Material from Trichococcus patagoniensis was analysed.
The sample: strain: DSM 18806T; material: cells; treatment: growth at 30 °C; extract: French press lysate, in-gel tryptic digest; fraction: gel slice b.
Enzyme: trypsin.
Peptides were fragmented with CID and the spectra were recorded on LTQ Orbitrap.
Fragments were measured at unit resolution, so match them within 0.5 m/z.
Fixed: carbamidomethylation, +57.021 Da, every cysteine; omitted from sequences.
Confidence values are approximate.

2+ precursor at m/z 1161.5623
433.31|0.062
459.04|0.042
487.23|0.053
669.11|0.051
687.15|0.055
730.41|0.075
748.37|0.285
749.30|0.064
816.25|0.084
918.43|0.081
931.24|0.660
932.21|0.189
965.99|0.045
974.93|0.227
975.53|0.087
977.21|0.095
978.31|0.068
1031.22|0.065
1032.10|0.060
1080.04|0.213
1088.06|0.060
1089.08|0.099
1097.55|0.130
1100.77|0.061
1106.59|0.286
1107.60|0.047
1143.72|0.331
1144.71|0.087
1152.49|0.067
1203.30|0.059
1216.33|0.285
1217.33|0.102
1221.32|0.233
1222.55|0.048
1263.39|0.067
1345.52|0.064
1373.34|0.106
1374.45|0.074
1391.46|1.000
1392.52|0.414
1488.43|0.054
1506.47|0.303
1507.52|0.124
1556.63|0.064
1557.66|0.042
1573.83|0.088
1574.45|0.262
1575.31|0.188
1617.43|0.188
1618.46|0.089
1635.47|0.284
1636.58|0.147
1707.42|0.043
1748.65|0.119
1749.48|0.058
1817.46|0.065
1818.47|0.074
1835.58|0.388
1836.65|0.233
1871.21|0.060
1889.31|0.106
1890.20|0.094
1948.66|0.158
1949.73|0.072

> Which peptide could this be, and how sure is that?
YPIISIEDGLDENDWEGTKK
Confidence in the match: confident, 99%

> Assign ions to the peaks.
748.37 -> y6; 977.21 -> y8; 1221.32 -> y10; 1391.46 -> y12; 1506.47 -> y13; 1635.47 -> y14; 1748.65 -> y15; 1835.58 -> y16; 918.43 -> y16^2+; 1948.66 -> y17; 974.93 -> y17^2+; 1031.22 -> y18^2+; 1080.04 -> y19^2+; 487.23 -> b4; 687.15 -> b6; 816.25 -> b7; 931.24 -> b8; 1216.33 -> b11; 1345.52 -> b12; 1574.45 -> b14; 1203.30 -> y10-H2O; 1373.34 -> y12-H2O; 1488.43 -> y13-H2O; 1617.43 -> y14-H2O; 1817.46 -> y16-H2O; 669.11 -> b6-H2O; 1556.63 -> b14-H2O; 459.04 -> a4; 1152.49 -> precursor-H2O^2+; 749.30 -> y6 M+1; 932.21 -> b8 M+1; 978.31 -> y8 M+1; 1217.33 -> b11 M+1; 1392.52 -> y12 M+1; 1507.52 -> y13 M+1; 1557.66 -> b14-H2O M+1; 1575.31 -> b14 M+1; 1636.58 -> y14 M+1; 1749.48 -> y15 M+1; 1818.47 -> y16-H2O M+1; 1836.65 -> y16 M+1; 1949.73 -> y17 M+1